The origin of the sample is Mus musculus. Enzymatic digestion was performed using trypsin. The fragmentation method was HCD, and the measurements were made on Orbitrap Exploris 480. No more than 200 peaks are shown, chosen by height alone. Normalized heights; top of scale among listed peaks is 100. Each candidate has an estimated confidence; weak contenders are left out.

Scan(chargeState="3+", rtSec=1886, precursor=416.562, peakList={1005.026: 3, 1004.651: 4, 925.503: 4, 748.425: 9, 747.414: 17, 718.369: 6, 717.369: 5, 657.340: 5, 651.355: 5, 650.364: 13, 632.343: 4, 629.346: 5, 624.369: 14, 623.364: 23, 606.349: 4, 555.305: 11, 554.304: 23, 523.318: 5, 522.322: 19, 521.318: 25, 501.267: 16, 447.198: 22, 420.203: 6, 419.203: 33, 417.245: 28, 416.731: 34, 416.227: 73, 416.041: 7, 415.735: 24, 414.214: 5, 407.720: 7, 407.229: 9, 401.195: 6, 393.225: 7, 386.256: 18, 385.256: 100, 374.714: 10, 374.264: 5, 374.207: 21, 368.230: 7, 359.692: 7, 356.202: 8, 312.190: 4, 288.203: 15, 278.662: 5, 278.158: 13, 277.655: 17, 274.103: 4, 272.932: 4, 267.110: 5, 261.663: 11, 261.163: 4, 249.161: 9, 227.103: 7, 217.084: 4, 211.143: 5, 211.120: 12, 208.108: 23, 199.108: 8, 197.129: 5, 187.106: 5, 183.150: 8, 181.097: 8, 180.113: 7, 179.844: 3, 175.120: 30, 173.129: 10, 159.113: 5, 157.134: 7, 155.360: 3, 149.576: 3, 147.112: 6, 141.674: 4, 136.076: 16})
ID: KVSADPEFARK (confidence 0.90)
Modifications: none
Share of listed intensity explained: 15%
Bonds covered: 4 of 10
Measured neutral mass: 1246.664 Da
Annotation:
521.318 y4
374.207 y6++
522.322 y4 isotope
747.414 y6
501.267 b5
650.364 y5
368.230 b4-H2O
147.112 y1
211.143 b2-NH3
261.163 y4++
632.343 y5-H2O